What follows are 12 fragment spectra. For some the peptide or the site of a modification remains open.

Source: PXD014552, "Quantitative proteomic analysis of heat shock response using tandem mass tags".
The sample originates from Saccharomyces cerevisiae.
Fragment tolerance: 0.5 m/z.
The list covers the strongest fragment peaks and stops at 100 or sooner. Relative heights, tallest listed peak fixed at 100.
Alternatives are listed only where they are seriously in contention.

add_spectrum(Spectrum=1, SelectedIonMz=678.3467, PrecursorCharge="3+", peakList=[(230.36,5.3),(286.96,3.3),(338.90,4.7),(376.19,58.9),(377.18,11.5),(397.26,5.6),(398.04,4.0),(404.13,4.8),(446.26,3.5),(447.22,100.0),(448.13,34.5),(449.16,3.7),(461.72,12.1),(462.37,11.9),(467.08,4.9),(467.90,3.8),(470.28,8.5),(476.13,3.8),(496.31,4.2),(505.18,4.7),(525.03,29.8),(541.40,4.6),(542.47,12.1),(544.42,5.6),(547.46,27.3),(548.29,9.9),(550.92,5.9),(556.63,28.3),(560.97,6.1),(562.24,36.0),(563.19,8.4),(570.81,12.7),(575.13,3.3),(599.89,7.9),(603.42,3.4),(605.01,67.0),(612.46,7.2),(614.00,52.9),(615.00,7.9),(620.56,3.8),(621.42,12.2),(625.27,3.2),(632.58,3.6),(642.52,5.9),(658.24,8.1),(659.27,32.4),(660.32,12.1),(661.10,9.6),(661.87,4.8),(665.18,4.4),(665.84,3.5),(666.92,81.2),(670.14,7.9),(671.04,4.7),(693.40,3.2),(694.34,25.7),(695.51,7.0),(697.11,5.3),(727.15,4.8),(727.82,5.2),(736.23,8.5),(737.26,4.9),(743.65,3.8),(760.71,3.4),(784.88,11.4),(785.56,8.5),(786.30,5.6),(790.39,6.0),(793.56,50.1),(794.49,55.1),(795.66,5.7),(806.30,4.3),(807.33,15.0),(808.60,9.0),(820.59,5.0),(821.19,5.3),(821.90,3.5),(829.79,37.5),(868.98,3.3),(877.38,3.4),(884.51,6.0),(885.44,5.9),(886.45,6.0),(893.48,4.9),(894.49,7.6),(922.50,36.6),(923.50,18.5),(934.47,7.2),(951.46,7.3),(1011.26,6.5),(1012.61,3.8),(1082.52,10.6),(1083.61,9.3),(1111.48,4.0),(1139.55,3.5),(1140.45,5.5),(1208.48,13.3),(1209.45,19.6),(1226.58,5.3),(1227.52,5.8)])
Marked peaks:
* 376.19 = y(1) +K[+229.1629]
* 447.22 = y(2) +A
* 562.24 = y(3) +D
* 807.33 = y(5) +MN
* 951.46 = y(7) +GS
* 476.13 = y(7)^2
* 1111.48 = y(8) +C[+57.0215]
* 556.63 = y(8)^2
* 694.34 = b(4)
* 922.50 = b(6) +VE
* 461.72 = b(6)^2
* 1082.52 = b(7) +C[+57.0215]
* 1139.55 = b(8) +G
* 1226.58 = b(9) +S
* 614.00 = b(9)^2
* 736.23 = b(11)^2 +MN
* 829.79 = b(13)^2 +DA
* 658.24 = y(4)-18
* 659.27 = y(4)-17
* 877.38 = y(6)-17
* 605.01 = b(9)-18^2
* 784.88 = b(12)-18^2
* 793.56 = b(5) or b(12)^2
* 377.18 = y(1)+i
* 448.13 = y(2)+i
* 563.19 = y(3)+i
* 660.32 = y(4)-17+i
* 695.51 = b(4)+i
* 923.50 = b(6)+i
* 1083.61 = b(7)+i
Likeliest peptide: [+229.1629]-GFLFVEC[+57.0215]GSMNDAK[+229.1629]
Match probability: 0.99
Other possibilities: -
Modifications: a TMT 6/10/11-plex tag on the N-terminus, carbamidomethylation on C7 and a TMT 6/10/11-plex tag on K14
Molecular formula: C84[13C]8H143N19[15N]2O26S2
Calculated mass: 2032.0164 Da

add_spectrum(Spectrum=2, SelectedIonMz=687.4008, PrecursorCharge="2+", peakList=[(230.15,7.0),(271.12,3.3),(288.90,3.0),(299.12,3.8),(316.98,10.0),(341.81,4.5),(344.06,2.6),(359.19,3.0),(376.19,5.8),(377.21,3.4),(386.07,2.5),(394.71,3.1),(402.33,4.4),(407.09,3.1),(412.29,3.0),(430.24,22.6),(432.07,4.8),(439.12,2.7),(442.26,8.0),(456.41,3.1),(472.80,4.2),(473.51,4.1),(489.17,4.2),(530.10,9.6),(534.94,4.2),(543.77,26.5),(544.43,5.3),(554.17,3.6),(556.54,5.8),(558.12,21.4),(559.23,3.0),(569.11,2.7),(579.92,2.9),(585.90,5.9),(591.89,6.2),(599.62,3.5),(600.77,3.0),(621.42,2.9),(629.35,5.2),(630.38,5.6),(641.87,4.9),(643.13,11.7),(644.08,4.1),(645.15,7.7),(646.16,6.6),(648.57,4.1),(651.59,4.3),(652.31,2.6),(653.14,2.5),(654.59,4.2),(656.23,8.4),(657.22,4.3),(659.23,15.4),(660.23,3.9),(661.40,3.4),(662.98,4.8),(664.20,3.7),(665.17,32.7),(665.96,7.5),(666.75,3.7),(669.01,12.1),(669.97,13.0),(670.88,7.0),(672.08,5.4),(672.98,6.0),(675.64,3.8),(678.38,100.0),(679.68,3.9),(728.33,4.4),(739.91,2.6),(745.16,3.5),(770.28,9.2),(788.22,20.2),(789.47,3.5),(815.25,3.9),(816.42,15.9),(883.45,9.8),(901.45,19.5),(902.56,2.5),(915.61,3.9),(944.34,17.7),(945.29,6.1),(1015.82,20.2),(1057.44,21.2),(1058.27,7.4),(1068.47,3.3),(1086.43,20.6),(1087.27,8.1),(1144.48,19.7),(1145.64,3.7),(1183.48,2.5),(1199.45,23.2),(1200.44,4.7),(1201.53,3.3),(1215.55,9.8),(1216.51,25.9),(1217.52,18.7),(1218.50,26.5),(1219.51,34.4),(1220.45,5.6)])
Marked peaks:
* 944.34 = y(7)
* 1057.44 = y(8) +I
* 316.98 = b(1) +[+229.1629]-S
* 430.24 = b(2) +I
* 1199.45 = b(8)
* 344.06 = y(3)-17
* 678.38 = precursor-18^2
* 945.29 = y(7)+i
* 1058.27 = y(8)+i
* 1200.44 = b(8)+i
Likeliest peptide: [+229.1629]-SIIEK[+114.0429]VADR
Match probability: 0.60
Other possibilities: something else (0.40)

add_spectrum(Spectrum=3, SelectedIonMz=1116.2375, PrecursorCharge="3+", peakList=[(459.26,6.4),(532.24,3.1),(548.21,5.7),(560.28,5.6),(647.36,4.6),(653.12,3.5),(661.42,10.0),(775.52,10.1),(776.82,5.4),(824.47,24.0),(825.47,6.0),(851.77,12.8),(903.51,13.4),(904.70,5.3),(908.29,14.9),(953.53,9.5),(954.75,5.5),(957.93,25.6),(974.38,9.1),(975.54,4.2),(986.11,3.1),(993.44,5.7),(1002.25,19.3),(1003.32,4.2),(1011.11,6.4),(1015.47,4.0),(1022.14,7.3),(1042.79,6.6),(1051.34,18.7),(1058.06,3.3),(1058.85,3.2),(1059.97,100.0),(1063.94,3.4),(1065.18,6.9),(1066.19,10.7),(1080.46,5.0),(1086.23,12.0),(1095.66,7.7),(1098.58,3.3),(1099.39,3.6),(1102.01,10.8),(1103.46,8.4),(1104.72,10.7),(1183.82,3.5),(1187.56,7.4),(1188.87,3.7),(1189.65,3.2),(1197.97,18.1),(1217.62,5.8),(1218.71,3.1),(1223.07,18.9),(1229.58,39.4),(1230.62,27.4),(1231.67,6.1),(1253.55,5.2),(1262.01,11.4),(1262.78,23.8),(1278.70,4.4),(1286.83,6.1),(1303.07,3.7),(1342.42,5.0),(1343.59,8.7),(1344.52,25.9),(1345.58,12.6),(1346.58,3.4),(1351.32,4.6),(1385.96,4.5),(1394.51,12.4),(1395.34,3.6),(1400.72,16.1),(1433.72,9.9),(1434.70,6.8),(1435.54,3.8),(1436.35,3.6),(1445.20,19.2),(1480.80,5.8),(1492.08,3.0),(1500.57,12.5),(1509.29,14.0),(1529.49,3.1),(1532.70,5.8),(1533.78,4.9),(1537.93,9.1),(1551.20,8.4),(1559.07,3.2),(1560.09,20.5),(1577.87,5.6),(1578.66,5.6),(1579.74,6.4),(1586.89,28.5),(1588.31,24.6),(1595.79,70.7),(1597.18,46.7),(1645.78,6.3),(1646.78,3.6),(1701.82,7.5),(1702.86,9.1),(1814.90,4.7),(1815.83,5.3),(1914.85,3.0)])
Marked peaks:
* 548.21 = y(4)
* 661.42 = y(5) +L
* 824.47 = y(6) +Y
* 953.53 = y(7) +E
* 1229.58 = y(9) +LY
* 1344.52 = y(10) +D
* 1701.82 = y(11) +K[+229.1629]
* 851.77 = y(11)^2
* 1814.90 = y(12) +I
* 908.29 = y(12)^2
* 1022.14 = y(14)^2 +EV
* 1223.07 = y(18)^2
* 1394.51 = y(21)^2 +SQQ
* 1445.20 = y(22)^2 +T
* 459.26 = b(2) +[+229.1629]-TQ
* 560.28 = b(3) +T
* 647.36 = b(4) +S
* 775.52 = b(5) +Q
* 903.51 = b(6) +Q
* 974.38 = b(7) +A
* 1103.46 = b(8) +E
* 1217.62 = b(9) +N
* 1433.72 = b(11) +SE
* 1532.70 = b(12) +V
* 1645.78 = b(13) +I
* 1002.25 = b(14)^2 +K[+229.1629]
* 1059.97 = b(15)^2 +D
* 1197.97 = b(17)^2 +LY
* 1262.01 = b(18)^2 +E
* 1343.59 = b(19)^2 +Y
* 1400.72 = b(20)^2 +L
* 1586.89 = b(23)^2 +C[+57.0215]NV
* 1098.58 = y(8)-18
* 825.47 = y(6)+i
* 904.70 = b(6)+i
* 975.54 = b(7)+i
* 1218.71 = b(9)+i
* 1230.62 = y(9)+i
* 1345.58 = y(10)+i
* 1434.70 = b(11)+i
* 1533.78 = b(12)+i
* 1646.78 = b(13)+i
* 1702.86 = y(11)+i
* 1815.83 = y(12)+i
Likeliest peptide: [+229.1629]-TQTSQQAENSEVIK[+229.1629]DLYEYLC[+57.0215]NVR
Match probability: 0.99
Other possibilities: -
Modifications: a TMT 6/10/11-plex tag on the N-terminus, a TMT 6/10/11-plex tag on K14 and carbamidomethylation on C21
Molecular formula: C138[13C]8H234N36[15N]2O49S
Calculated mass: 3345.6917 Da

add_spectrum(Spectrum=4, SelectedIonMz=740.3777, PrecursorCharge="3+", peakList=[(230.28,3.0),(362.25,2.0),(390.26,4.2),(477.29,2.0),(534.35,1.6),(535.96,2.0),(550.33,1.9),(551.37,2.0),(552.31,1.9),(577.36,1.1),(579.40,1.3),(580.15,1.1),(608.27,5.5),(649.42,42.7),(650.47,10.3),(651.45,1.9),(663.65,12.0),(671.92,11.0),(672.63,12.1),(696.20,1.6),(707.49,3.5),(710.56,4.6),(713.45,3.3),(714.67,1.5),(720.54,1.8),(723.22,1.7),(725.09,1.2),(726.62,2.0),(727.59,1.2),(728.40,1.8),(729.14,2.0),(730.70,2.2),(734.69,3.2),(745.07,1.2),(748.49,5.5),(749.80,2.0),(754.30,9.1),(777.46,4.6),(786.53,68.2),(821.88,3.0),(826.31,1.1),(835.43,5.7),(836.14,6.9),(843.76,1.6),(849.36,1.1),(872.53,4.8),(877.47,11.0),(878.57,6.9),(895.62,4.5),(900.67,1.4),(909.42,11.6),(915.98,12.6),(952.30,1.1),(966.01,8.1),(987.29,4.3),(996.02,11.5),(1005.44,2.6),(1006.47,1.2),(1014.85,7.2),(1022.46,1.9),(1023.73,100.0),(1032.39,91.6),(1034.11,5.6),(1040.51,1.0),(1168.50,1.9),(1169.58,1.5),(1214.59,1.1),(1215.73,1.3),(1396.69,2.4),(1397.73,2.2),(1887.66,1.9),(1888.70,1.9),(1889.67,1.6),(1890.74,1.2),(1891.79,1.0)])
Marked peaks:
* 713.45 = y(5)
* 608.27 = y(8)^2 +GSK[+229.1629]
* 671.92 = y(9)^2 +Q
* 390.26 = b(1) +[+229.1629]-C[+57.0215]
* 477.29 = b(2) +S
* 649.42 = b(4) +GD
* 748.49 = b(5) +V
* 877.47 = b(6) +E
* 1005.44 = b(7) +Q
* 754.30 = b(10)^2 +GSK[+229.1629]
* 835.43 = b(11)^2 +Y
* 909.42 = b(12)^2 +F
* 362.25 = a(1)
* 734.69 = precursor-18^3
* 650.47 = b(4)+i
* 878.57 = b(6)+i
* 1006.47 = b(7)+i
Likeliest peptide: [+229.1629]-C[+57.0215]SGDVEQGSK[+229.1629]YFIDR
Match probability: 0.99
Other possibilities: -
Modifications: a TMT 6/10/11-plex tag on the N-terminus, carbamidomethylation on C1 and a TMT 6/10/11-plex tag on K10
Molecular formula: C90[13C]8H153N23[15N]2O31S
Calculated mass: 2218.1094 Da

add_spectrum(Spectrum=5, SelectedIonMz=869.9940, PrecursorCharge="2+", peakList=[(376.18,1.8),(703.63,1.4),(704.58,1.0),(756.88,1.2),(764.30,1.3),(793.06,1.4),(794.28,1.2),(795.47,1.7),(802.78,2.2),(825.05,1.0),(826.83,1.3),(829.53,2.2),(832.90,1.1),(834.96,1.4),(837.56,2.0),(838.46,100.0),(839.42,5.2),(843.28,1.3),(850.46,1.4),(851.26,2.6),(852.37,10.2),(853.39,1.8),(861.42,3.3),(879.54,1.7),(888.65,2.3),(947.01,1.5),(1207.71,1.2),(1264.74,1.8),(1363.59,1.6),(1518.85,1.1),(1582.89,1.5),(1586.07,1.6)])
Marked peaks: no ion series assigned
Likeliest peptide: none found

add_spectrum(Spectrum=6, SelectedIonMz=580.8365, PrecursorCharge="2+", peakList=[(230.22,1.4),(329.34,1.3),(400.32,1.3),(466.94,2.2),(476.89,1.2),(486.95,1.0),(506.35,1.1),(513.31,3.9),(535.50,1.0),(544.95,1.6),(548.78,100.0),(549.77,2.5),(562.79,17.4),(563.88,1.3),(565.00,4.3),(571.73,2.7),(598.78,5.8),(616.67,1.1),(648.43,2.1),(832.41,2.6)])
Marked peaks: no ion series assigned
Likeliest peptide: not identified

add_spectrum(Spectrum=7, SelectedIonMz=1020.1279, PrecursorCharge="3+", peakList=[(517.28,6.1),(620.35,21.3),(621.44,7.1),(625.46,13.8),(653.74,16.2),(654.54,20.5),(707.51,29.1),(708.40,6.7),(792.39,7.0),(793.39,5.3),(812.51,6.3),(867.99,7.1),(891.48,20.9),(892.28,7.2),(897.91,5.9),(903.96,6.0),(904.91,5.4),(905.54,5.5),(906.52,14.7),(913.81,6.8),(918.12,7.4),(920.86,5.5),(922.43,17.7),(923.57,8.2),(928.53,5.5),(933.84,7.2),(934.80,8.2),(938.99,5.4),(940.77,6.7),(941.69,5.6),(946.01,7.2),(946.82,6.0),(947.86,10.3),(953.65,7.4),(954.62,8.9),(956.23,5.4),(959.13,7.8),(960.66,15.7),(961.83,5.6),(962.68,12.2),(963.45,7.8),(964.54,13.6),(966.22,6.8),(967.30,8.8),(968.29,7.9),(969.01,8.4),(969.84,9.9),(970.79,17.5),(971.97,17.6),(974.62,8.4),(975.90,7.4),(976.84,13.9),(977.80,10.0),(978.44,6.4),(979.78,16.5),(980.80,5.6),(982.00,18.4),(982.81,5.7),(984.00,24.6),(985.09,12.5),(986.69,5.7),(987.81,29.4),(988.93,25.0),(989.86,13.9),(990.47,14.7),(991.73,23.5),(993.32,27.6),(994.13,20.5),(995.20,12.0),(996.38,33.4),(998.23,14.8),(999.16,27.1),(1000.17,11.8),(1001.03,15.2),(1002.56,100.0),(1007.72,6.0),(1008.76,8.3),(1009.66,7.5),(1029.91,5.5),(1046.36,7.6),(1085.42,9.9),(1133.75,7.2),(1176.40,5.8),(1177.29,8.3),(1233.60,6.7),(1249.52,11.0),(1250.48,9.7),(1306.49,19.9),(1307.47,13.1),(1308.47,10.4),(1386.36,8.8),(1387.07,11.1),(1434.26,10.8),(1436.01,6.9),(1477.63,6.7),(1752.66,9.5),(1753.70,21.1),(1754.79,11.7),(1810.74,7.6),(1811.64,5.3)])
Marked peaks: no ion series assigned
Likeliest peptide: not identified

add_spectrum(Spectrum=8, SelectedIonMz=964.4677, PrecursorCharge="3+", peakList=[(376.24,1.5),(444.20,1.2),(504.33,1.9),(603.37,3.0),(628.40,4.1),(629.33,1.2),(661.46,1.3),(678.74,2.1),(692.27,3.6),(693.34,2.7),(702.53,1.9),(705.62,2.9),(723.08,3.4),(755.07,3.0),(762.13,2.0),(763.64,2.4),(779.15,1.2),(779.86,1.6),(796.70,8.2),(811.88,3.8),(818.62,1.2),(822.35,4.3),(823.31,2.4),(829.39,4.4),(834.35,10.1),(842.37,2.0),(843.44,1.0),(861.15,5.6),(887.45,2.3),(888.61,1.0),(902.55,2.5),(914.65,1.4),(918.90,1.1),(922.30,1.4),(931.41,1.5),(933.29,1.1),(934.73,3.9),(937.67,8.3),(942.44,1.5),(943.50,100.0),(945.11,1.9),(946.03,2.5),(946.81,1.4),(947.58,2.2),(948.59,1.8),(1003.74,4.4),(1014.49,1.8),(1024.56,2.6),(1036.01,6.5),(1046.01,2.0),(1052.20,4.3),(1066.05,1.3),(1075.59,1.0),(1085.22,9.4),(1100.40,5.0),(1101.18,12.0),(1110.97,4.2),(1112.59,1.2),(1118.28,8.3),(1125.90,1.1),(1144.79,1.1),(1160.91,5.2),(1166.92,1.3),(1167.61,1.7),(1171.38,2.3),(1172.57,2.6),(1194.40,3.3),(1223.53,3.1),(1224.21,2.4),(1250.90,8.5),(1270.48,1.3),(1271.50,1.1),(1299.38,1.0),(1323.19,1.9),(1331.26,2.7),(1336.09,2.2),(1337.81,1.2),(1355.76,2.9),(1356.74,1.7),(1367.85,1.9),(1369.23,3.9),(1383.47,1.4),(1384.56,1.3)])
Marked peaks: no ion series assigned
Likeliest peptide: unknown

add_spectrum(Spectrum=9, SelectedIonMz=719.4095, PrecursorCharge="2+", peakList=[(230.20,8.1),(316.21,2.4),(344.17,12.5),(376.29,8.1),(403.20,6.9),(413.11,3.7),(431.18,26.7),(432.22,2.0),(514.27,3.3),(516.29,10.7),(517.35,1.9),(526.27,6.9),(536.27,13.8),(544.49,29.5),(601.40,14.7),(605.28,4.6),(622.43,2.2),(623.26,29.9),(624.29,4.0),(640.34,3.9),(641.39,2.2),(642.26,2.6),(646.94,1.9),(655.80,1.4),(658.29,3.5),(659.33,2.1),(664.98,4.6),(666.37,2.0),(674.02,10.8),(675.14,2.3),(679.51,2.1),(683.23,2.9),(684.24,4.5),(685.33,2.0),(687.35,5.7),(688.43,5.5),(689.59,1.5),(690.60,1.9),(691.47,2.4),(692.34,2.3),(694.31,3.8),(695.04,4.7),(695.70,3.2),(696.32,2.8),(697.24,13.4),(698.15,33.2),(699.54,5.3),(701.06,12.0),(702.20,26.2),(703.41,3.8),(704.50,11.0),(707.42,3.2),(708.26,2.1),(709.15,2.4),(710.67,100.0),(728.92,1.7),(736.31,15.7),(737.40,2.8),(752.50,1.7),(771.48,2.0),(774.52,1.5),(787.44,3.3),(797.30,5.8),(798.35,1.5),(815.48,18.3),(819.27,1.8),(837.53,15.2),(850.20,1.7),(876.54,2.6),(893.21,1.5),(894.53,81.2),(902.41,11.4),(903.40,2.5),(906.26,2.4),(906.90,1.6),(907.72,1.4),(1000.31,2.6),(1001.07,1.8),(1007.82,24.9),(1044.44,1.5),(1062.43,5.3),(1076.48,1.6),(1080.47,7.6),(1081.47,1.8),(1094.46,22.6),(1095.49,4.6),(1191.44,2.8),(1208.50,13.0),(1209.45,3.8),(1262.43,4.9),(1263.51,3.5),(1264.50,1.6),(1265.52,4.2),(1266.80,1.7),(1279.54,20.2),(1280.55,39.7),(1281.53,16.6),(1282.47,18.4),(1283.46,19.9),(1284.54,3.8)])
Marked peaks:
* 376.29 = y(1) +K[+229.1629]
* 536.27 = y(2) +C[+57.0215]
* 623.26 = y(3) +S
* 736.31 = y(4) +L
* 837.53 = y(5) +T
* 894.53 = y(6) +G
* 1094.46 = y(8) +SI
* 344.17 = b(1) +[+229.1629]-N
* 431.18 = b(2) +S
* 544.49 = b(3) +I
* 601.40 = b(4) +G
* 702.20 = b(5) +T
* 815.48 = b(6) +L
* 902.41 = b(7) +S
* 1062.43 = b(8) +C[+57.0215]
* 605.28 = y(3)-18
* 876.54 = y(6)-18
* 413.11 = b(2)-18
* 526.27 = b(3)-18
* 684.24 = b(5)-18
* 797.30 = b(6)-18
* 316.21 = a(1)
* 403.20 = a(2)
* 516.29 = a(3)
* 787.44 = a(6)
* 710.67 = precursor-18^2
* 432.22 = b(2)+i
* 624.29 = y(3)+i
* 737.40 = y(4)+i
* 903.40 = b(7)+i
* 1095.49 = y(8)+i
Likeliest peptide: [+229.1629]-NSIGTLSC[+57.0215]K[+229.1629]
Match probability: 0.99
Other possibilities: -
Modifications: a TMT 6/10/11-plex tag on the N-terminus, carbamidomethylation on C8 and a TMT 6/10/11-plex tag on K9
Molecular formula: C55[13C]8H110N14[15N]2O19S
Calculated mass: 1436.8063 Da

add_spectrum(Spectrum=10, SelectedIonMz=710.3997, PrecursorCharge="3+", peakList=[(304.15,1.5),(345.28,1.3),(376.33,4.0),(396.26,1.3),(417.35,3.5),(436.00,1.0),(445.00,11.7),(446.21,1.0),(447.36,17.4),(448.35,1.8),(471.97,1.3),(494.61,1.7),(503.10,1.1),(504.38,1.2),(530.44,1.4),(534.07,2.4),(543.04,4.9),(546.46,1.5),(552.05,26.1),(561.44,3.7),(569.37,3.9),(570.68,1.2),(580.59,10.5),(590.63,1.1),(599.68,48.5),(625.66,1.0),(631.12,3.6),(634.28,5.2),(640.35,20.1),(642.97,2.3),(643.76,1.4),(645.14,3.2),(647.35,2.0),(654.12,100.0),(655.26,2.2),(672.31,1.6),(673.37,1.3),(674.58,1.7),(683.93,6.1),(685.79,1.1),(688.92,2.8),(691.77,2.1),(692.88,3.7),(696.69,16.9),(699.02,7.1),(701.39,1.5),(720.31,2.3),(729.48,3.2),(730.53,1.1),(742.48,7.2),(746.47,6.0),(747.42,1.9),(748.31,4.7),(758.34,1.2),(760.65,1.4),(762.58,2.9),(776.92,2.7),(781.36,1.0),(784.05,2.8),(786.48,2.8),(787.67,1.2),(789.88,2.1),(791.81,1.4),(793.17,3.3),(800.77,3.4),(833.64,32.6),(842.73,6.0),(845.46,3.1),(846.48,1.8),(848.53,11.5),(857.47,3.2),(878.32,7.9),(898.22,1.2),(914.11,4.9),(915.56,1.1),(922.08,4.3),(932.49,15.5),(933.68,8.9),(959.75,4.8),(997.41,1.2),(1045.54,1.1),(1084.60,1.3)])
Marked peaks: no ion series assigned
Likeliest peptide: unidentified

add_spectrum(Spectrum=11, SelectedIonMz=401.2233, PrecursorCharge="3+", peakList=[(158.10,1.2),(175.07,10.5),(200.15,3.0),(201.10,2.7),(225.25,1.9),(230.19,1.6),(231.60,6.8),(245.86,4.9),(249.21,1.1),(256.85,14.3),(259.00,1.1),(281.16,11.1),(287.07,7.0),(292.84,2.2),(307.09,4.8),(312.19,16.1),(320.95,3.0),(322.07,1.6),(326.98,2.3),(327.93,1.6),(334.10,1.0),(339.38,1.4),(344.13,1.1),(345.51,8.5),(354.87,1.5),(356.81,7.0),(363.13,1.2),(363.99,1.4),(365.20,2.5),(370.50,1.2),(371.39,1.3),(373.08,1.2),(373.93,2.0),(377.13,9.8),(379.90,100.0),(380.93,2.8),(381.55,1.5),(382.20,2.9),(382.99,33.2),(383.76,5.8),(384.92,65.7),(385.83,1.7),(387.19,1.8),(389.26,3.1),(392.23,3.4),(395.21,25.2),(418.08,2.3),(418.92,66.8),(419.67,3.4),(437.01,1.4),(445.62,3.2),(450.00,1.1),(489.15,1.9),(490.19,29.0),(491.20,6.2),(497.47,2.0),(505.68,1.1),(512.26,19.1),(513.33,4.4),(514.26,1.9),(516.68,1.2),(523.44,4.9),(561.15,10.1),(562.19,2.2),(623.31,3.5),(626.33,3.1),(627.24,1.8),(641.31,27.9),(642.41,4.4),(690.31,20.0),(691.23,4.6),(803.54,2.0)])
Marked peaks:
* 175.07 = y(1) +R
* 312.19 = y(2) +H
* 200.15 = y(3)^2 +S
* 512.26 = y(4) +L
* 256.85 = y(4)^2
* 641.31 = y(5) +E
* 356.81 = y(6)^2 +A
* 377.13 = b(1) +[+229.1629]-M[+15.9949]
* 490.19 = b(2) +L
* 561.15 = b(3) +A
* 281.16 = b(3)^2
* 690.31 = b(4) +E
* 345.51 = b(4)^2
* 382.20 = y(3)-17
* 623.31 = y(5)-18
* 395.21 = precursor-18^3
* 491.20 = b(2)+i
* 513.33 = y(4)+i
* 562.19 = b(3)+i
* 642.41 = y(5)+i
* 691.23 = b(4)+i
Likeliest peptide: [+229.1629]-M[+15.9949]LAELSHR
Match probability: 0.99
Other possibilities: -
Modifications: a TMT 6/10/11-plex tag on the N-terminus and oxidation on M1
Molecular formula: C48[13C]4H89N14[15N]O15S
Calculated mass: 1200.6488 Da

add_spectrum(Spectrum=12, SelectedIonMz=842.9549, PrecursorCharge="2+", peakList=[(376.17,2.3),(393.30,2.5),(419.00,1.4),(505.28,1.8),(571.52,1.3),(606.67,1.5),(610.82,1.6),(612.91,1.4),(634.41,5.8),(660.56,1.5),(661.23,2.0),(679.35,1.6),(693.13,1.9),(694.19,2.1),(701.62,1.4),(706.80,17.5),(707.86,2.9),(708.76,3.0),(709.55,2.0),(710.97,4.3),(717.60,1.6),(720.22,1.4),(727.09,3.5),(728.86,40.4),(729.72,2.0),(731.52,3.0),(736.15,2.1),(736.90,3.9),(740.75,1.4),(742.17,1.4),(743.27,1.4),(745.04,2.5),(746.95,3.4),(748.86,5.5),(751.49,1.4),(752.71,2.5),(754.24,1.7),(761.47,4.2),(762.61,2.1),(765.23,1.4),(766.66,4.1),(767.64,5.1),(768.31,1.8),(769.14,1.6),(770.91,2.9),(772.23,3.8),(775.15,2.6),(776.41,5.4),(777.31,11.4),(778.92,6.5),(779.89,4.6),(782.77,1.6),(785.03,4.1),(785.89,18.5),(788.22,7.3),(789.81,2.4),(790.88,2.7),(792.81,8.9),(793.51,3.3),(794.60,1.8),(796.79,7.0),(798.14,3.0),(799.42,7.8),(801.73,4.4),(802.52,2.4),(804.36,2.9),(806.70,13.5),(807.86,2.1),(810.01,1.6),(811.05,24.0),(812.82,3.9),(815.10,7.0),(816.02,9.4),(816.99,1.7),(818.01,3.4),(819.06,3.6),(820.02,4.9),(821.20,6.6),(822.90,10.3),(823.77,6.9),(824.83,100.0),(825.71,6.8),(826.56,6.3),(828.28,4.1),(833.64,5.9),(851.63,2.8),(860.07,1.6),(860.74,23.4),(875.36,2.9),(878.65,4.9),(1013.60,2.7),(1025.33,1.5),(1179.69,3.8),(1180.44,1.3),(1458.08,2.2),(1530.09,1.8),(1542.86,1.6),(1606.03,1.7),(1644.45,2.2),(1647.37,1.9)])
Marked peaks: no ion series assigned
Likeliest peptide: none found